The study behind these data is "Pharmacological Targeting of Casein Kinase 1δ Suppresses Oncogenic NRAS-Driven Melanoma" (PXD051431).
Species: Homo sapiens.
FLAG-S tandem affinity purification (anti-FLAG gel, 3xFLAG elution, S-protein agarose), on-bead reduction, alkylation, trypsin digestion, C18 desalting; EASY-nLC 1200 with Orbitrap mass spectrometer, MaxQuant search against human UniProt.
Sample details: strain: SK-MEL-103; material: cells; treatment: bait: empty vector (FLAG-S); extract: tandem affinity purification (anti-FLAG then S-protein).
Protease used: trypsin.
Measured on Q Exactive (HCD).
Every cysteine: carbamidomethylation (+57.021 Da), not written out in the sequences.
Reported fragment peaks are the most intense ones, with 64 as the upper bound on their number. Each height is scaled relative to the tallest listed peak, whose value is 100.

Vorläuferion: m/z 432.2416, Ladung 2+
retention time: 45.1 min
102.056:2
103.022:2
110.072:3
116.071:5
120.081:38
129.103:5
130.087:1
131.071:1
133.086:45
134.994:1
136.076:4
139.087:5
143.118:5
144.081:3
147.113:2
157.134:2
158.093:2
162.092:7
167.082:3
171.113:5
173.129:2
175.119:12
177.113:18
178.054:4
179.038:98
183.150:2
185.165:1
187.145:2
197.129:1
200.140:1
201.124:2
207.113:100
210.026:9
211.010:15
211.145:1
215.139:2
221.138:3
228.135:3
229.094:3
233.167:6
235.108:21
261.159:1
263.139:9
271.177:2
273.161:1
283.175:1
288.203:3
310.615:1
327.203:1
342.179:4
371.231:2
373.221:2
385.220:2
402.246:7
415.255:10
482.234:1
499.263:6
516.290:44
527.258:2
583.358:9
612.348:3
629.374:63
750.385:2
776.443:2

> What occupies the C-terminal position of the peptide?
R, arginine.

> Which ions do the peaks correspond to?
175.119 = y1 +R | 288.203 = y2 +L | 402.246 = y3 +N | 516.290 = y4 +N | 629.374 = y5 +I | 776.443 = y6 +F | 235.108 = b2 +SF | 158.093 = y1-NH3 | 271.177 = y2-NH3 | 385.220 = y3-NH3 | 499.263 = y4-NH3 | 612.348 = y5-NH3 | 207.113 = a2 | 200.140 = internal IN-CO | 228.135 = internal IN | 229.094 = internal NN | 233.167 = internal FI-CO | 261.159 = internal FI | 342.179 = internal INN | 120.081 = imm F

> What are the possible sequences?
1) SFINNLR: 0.99

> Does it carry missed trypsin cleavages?
Missed cleavages: none.

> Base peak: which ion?
Identity of m/z 207.113: a2 - the first 2 residues (SF), charge 1+, minus CO.

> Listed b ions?
b2.

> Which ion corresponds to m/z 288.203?
m/z 288.203 corresponds to y2, i.e. the last 2 residues (LR), charge 1+.